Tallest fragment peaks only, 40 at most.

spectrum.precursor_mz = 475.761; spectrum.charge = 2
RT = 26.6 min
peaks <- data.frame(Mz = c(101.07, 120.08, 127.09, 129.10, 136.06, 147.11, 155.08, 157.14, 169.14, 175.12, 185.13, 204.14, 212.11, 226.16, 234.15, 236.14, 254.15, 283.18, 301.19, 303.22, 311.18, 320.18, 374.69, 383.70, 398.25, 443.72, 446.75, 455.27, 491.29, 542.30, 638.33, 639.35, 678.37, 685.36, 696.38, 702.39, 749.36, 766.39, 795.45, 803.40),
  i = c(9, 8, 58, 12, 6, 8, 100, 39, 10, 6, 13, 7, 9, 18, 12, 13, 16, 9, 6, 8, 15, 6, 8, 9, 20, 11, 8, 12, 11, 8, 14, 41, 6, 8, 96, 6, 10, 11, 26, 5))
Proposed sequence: ALQM[Oxidation]GSISK - near certain
PTMs: oxidation on M4; Monoisotopic mass: 949.4903 Da; Share of listed intensity explained: 24%; Observed mass: 949.507 Da; Residues whose order the peaks leave open: A1-L2, G5-I7
Annotated peaks:
Q immonium 101.07
y1-H2O 129.10
y1 147.11
a2 157.14
b2 185.13
y2 234.15
y7-H2O²⁺ 374.69
y7²⁺ 383.70
y5 491.29
y6 638.33
y7-CH4SO 702.39
y7-NH3 749.36
y7 766.39

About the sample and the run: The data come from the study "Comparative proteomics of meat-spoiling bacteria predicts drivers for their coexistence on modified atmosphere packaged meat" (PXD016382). Experimental condition: material: bacterial cells; medium: meat simulation medium; time: exponential growth phase. Proteins were subjected to digestion with trypsin. Instrument used: Q Exactive HF-X. Fragmentation used: HCD.